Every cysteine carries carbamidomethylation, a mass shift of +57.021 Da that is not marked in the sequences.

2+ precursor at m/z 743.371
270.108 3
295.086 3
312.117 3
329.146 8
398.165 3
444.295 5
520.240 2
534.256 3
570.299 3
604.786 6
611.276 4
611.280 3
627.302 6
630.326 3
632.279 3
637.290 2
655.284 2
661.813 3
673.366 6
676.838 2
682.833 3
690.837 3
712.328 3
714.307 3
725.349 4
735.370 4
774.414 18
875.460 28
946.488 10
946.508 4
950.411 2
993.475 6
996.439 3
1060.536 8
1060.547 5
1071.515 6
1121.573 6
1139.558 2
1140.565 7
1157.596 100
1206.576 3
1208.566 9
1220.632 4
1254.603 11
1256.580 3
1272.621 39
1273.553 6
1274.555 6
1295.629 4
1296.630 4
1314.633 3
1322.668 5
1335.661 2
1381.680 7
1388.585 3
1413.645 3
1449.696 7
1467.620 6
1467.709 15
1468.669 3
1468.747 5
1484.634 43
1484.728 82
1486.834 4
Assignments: y4 = 444.30, y6 +ND = 673.37, y7 +T = 774.41, y8 +T = 875.46, y10 +NA = 1060.54, y11 +P = 1157.60, y12 +D = 1272.62, b3 +NVD = 329.15, b6 +PNA = 611.28, b7 +T = 712.33, y11-17 = 1140.57, y11-18(2+) = 570.30, y12-18 = 1254.60, b3-17 = 312.12, int(DPNA) = 398.17
Interpretation: NVDPNATTNDLGVR
Confidence: near certain, 99%
Next best: -
PTMs: none
Calculated mass: 1484.7219 Da
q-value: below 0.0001
Precursor neutral mass: 1484.727 Da

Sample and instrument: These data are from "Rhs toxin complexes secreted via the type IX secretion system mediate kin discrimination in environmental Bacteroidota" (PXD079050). Sample species: Chryseobacterium nematophagum. Sample details: material: culture supernatant (secreted proteins); time: overnight culture; extract: TCA precipitation. Cleaved with trypsin. Mass spectrometer: timsTOF HT.